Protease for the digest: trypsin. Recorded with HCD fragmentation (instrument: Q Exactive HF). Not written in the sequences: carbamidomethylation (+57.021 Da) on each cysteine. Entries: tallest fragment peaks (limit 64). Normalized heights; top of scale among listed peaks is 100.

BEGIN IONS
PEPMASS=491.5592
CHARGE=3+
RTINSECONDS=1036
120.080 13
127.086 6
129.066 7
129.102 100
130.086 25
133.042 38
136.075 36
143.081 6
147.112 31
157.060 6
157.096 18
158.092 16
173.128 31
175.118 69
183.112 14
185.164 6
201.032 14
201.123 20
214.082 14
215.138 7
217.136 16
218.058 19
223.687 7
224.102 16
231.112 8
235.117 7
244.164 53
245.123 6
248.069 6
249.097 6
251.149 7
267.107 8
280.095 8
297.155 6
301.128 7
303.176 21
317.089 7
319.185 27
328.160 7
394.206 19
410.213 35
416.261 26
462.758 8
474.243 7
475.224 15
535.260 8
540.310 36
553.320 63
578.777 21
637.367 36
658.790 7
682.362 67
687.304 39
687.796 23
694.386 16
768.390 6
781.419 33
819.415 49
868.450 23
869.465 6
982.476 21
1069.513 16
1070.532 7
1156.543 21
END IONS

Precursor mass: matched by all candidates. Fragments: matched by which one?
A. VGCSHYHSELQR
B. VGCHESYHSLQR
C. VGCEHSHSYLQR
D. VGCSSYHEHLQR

D (VGCSSYHEHLQR).

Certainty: 99%
Peaks accounted for: 175.118 y1, 303.176 y2, 416.261 y3, 553.320 y4, 682.362 y5, 819.415 y6, 410.213 y6 2+, 982.476 y7, 1069.513 y8, 535.260 y8 2+, 1156.543 y9, 578.777 y9 2+, 658.790 y10 2+, 687.304 y11 2+, 157.096 b2, 158.092 y1-NH3, 129.102 a2, 218.058 GC internal, 248.069 CS internal, 249.097 HE-H2O internal, 251.149 HL internal, 267.107 HE internal, 301.128 YH internal, 133.042 immonium C(cam), 136.075 immonium Y